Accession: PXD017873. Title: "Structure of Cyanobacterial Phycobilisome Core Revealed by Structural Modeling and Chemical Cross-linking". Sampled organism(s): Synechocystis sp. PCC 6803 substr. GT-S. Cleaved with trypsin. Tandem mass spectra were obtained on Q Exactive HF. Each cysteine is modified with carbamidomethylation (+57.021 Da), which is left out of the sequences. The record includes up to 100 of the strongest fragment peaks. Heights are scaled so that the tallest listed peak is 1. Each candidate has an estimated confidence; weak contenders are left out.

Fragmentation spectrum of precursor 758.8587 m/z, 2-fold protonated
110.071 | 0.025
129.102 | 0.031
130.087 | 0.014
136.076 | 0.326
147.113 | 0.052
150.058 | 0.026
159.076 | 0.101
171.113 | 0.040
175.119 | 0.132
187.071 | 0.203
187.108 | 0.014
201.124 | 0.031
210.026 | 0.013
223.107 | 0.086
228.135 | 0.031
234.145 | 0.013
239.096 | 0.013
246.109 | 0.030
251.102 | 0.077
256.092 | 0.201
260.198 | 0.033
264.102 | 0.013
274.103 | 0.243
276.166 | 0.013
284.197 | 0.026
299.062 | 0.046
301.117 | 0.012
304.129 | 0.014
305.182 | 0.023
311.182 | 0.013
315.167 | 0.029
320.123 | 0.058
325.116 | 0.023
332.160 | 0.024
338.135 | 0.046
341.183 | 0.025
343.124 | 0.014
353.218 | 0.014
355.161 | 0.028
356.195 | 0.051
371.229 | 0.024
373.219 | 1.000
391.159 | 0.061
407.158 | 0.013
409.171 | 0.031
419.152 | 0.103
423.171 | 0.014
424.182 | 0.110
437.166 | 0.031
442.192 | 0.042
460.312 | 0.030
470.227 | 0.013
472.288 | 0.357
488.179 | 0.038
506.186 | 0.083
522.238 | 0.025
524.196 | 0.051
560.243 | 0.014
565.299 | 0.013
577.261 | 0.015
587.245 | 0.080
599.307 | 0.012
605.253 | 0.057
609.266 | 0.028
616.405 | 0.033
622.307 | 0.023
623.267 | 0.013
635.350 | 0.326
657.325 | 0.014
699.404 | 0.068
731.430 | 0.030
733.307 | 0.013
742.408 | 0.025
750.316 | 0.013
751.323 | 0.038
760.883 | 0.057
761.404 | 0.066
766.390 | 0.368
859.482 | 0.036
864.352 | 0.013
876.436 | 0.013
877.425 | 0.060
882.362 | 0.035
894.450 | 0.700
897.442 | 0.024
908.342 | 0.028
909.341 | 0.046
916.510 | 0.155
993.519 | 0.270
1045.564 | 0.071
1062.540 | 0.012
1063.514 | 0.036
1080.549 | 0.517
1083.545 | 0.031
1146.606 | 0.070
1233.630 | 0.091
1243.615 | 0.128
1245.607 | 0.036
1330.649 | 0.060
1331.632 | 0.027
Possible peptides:
#1 DASYSVQMYVPTR 0.99
PTMs: none
Calculated monoisotopic mass: 1515.7028 Da
Precursor error: +0.0 ppm
Observed mass: 1515.703 Da
Order not shown by the fragments: D1-A2
Interpreted peaks:
136.076,imm(Y)
159.076,a2
175.119,y1
187.071,b2
187.108,SV internal
223.107,SY-CO internal
228.135,VQ internal
246.109,a3
251.102,SY internal
256.092,b3-H2O
274.103,b3
276.166,y2
315.167,SVQ internal
320.123,SYS-H2O internal
338.135,SYS internal
356.195,y3-NH3
373.219,y3
409.171,a4
419.152,b4-H2O
423.171,QMY internal
437.166,b4
472.288,y4
506.186,b5-H2O
522.238,VQMY internal
524.196,b5
605.253,b6-H2O
622.307,y10^2+
623.267,b6
635.350,y5
733.307,b7-H2O
751.323,b7
766.390,y6
864.352,b8-H2O
876.436,y7-H2O
877.425,y7-NH3
882.362,b8
894.450,y7
993.519,y8
1062.540,y9-H2O
1063.514,y9-NH3
1080.549,y9
1243.615,y10
1330.649,y11